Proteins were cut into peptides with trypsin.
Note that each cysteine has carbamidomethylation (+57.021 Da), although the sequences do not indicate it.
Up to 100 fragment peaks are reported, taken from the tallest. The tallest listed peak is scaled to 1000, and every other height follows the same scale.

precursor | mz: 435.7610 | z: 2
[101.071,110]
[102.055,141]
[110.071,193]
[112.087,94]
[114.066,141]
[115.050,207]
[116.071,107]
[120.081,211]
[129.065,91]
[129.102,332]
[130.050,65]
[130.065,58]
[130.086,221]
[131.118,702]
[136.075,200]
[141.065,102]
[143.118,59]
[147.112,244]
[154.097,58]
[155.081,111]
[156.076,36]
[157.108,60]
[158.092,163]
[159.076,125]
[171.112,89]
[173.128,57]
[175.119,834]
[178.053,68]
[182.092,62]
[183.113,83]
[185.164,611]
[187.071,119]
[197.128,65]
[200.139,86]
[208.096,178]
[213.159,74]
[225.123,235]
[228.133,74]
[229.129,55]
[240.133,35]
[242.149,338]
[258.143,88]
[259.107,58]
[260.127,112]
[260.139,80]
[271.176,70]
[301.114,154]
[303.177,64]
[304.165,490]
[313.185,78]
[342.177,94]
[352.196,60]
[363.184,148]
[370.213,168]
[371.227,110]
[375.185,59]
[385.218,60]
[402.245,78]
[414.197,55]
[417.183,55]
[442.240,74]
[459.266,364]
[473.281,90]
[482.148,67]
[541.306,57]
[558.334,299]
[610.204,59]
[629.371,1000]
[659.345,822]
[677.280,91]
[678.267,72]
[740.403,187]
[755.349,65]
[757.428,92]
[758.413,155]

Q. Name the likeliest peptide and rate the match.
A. LQAVGNIR, probability 99%

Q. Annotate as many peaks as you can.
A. 101.071: imm(Q), 112.087: imm(R-NH3), 157.108: y1-H2O, 158.092: y1-NH3, 175.119: y1, 225.123: b2-NH3, 228.133: internal AVG, 242.149: b2, 271.176: y2-NH3, 313.185: b3, 342.177: internal AVGN, 385.218: y3-NH3, 402.245: y3, 442.240: y4-NH3, 459.266: y4, 541.306: y5-NH3, 558.334: y5, 629.371: y6, 740.403: y7-NH3, 757.428: y7

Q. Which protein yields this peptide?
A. Serotransferrin (Tf, P12346), residues 675 to 682 (shared; other genes: 1).

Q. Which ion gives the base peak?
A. Ion: y6. m/z: 629.371. Corresponds to the last 6 residues (AVGNIR), charge 1+.

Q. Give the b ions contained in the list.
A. b2 and b3.